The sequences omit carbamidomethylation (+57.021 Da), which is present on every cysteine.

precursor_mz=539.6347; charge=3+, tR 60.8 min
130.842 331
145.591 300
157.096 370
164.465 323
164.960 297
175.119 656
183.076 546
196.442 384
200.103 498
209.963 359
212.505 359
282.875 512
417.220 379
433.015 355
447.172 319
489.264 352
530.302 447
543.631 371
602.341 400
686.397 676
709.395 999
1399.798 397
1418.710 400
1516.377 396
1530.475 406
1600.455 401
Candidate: AQFLRSEVGVINQR, probability 90%
Monoisotopic mass: 1615.8794 Da | Bond coverage: 5 of 13 | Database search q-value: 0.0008 | From protein: Desmoplakin b (LOC115591463, A0A671W225) | Stretches of unproven order: A1-Q2, F3-V8, G9-V10, N12-Q13
Peak annotations:
157.096,int. VG
175.119,y1+
183.076,b2-NH3+
200.103,b2+
417.220,y3+
530.302,y4+
686.397,y6+
709.395,y12++

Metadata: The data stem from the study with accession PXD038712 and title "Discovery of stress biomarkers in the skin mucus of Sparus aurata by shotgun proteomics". The sample material stems from Sparus aurata. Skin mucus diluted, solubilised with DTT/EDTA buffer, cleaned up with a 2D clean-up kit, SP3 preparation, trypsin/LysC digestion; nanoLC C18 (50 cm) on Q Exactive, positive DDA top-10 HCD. Experimental condition: material: skin mucus; treatment: hypoxia. Enzymatic digestion was performed using trypsin. Acquisition was done on Q Exactive.